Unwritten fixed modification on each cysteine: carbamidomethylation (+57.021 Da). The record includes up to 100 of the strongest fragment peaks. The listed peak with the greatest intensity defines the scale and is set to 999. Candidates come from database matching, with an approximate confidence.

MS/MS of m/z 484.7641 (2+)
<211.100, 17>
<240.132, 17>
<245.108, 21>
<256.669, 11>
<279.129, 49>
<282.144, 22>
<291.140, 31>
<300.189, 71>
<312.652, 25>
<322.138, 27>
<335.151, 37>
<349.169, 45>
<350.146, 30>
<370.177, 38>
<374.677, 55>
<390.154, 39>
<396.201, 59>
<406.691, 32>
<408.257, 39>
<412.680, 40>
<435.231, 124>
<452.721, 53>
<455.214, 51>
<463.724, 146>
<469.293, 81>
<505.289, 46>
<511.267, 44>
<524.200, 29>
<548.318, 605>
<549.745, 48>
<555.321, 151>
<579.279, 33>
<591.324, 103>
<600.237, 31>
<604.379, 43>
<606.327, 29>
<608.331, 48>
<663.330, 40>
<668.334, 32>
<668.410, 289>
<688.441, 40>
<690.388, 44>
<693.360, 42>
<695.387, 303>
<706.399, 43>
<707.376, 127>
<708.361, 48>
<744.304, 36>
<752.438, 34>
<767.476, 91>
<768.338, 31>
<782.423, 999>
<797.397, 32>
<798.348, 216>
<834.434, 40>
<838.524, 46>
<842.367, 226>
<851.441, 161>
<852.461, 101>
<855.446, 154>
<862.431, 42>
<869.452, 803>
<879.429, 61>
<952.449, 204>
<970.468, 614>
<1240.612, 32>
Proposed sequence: VSSFLRPY
Probability: 99%
Precursor mass error: +1.0 ppm
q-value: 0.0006
Protein match: Signal peptide, CUB and EGF-like domain-containing protein 3 (SCUBE3, Q8IX30)
Position in protein: 985-992
Measured neutral mass: 967.514 Da
Termini: one end was not made by the enzyme
Peak labels:
  279.129 y2
  322.138 SSF internal
  435.231 y3
  548.318 y4
  690.388 b6
  695.387 y5
  782.423 y6
  851.441 y7-H2O
  869.452 y7

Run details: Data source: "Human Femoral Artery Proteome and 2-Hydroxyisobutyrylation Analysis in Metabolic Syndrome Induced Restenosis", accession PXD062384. In terms of species, the sample is from Homo sapiens. Cleaved with trypsin. Mass spectrometer: timsTOF Pro. Peaks come from MaxQuant's processed lists, in which most multiply charged fragments are given as 1+.